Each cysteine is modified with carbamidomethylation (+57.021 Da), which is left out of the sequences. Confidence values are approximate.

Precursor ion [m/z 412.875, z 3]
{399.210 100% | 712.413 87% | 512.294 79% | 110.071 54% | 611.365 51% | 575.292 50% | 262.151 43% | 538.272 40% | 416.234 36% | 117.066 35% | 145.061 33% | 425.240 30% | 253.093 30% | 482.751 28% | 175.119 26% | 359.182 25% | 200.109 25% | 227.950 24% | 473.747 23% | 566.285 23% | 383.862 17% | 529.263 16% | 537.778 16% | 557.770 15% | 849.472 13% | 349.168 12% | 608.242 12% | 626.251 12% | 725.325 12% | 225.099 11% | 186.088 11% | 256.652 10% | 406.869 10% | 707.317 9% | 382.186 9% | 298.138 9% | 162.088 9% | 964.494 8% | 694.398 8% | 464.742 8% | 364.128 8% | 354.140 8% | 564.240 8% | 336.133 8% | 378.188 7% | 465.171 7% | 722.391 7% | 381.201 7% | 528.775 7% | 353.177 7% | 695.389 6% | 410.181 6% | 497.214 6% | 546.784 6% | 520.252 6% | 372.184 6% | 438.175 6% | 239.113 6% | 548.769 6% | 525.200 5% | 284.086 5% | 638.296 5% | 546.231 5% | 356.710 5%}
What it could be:
  SGQDHTVLHSR | secure
Modifications: none
Molecular formula: C50H81N19O18
Calculated monoisotopic mass: 1235.6007 Da
Intensity explained: 83%
Backbone bonds with an ion: 10 of 10
Measured neutral mass: 1235.603 Da
Residues whose order the peaks leave open: none
Fragment ions:
110.071 imm(H)
117.066 a(2)+
145.061 b(2)+
175.119 y(1)+
186.088 int GQ
200.109 y(3)++
225.099 int HS
239.113 int HT
253.093 int DH
256.652 y(4)++
262.151 y(2)+
336.133 int DHT-H2O
354.140 int DHT
356.710 y(6)++
381.201 y(3)-H2O+
382.186 y(3)-NH3+
383.862 y(10)+++
399.210 y(3)+
406.869 precursor-H2O+++
416.234 y(7)-H2O++
425.240 y(7)++
438.175 int GQDH
473.747 y(8)-H2O++
482.751 y(8)++
497.214 a(5)+
512.294 y(4)+
525.200 b(5)+
537.778 y(9)-H2O++
538.272 y(9)-NH3++
546.784 y(9)++
566.285 y(10)-H2O++
575.292 y(10)++
608.242 b(6)-H2O+
611.365 y(5)+
626.251 b(6)+
694.398 y(6)-H2O+
695.389 y(6)-NH3+
707.317 b(7)-H2O+
712.413 y(6)+
725.325 b(7)+
849.472 y(7)+
964.494 y(8)+

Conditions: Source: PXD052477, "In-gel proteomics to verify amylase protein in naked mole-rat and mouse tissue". The study's record names Mus musculus and Heterocephalus glaber. Sample conditions: extract: in-gel tryptic digest. Digested with trypsin. Data were collected with HCD fragmentation on Orbitrap Exploris 480.